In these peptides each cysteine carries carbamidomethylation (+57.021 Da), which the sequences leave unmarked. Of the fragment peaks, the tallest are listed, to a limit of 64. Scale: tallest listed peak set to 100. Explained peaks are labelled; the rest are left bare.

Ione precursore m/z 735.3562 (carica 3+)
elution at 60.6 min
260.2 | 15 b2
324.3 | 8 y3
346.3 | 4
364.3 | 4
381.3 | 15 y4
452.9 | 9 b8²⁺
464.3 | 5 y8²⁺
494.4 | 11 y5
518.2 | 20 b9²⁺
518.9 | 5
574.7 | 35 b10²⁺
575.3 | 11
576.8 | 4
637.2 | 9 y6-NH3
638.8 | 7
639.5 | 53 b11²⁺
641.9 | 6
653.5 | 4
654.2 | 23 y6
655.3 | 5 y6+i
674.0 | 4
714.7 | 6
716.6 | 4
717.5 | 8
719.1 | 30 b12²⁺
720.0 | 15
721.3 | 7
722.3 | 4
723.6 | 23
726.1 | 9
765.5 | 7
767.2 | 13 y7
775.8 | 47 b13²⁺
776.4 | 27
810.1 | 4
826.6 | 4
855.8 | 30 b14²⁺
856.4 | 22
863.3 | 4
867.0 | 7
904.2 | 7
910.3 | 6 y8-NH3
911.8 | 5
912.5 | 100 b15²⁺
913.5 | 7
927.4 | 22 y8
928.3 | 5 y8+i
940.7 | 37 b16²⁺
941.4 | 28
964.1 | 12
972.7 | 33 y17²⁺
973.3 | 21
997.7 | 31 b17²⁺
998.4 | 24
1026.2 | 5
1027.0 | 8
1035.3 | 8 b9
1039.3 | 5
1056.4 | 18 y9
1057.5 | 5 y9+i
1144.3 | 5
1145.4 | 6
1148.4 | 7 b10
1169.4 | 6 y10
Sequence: R(+6.02)PHETGGYMLECLCLGNGK(+6.02)
Match confidence: 99%
Alternative assignments: none in contention
Elemental formula: C79[13C]12H146N28O29S3
Precursor error: +4.2 ppm
Matched intensity: 65%
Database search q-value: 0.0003
Source protein: Fibronectin (Fn1, P11276)
Location: 157-175
Taxon: Mus musculus
Precursor neutral mass: 2203.047 Da

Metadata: Sample: Mus musculus. Digestion: trypsin. Run on LTQ Orbitrap. Fragment m/z values are accurate only to about 0.5.